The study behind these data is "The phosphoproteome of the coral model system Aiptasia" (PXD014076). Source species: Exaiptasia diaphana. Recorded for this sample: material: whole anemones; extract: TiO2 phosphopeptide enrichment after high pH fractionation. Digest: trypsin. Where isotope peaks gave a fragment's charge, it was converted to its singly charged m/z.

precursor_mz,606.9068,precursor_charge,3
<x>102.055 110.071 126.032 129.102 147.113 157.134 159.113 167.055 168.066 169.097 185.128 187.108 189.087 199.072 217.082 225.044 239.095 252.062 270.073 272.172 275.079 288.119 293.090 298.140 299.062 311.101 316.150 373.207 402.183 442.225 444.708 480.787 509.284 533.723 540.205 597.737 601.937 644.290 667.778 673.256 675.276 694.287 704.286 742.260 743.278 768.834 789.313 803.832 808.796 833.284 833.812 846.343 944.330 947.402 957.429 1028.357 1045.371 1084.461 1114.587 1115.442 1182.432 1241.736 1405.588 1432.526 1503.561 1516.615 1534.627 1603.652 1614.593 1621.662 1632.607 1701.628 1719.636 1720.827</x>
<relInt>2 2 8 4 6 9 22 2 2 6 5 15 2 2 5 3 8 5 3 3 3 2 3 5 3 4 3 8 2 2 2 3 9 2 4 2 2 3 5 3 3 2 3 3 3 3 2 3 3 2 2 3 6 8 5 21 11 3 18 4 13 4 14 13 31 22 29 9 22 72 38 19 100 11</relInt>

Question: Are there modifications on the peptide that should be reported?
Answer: Yes, specifically phosphorylation on S13.

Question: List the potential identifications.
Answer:
- VSEASYHTSDSDS[Phospho]PEK (98%)

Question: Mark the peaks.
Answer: 102.055 imm(E), 110.071 imm(H), 129.102 y(1)-H2O, 147.113 y(1), 159.113 a(2), 169.097 b(2)-H2O, 187.108 b(2), 189.087 int(TS), 199.072 int(SE-H2O), 217.082 int(SE), 288.119 int(SEA), 298.140 b(3)-H2O, 316.150 b(3), 373.207 y(3), 402.183 int(YHT), 442.225 y(4)-H3PO4, 540.205 y(4), 644.290 y(6)-H3PO4, 667.778 y(12)-H3PO4++, 673.256 y(11)++, 742.260 y(6), 743.278 y(13)-H2O++, 846.343 y(8)-H3PO4, 944.330 y(8), 947.402 y(9)-H3PO4, 1045.371 y(9), 1084.461 y(10)-H3PO4, 1182.432 y(10), 1405.588 y(13)-H3PO4, 1432.526 y(12), 1503.561 y(13), 1534.627 y(14)-H3PO4, 1614.593 y(14)-H2O, 1621.662 y(15)-H3PO4, 1632.607 y(14), 1701.628 y(15)-H2O, 1719.636 y(15)

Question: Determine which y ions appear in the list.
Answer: y1, y3, y4, y6, y8, y9, y10, y11, y12, y13, y14 and y15.

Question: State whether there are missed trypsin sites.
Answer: Count: 0.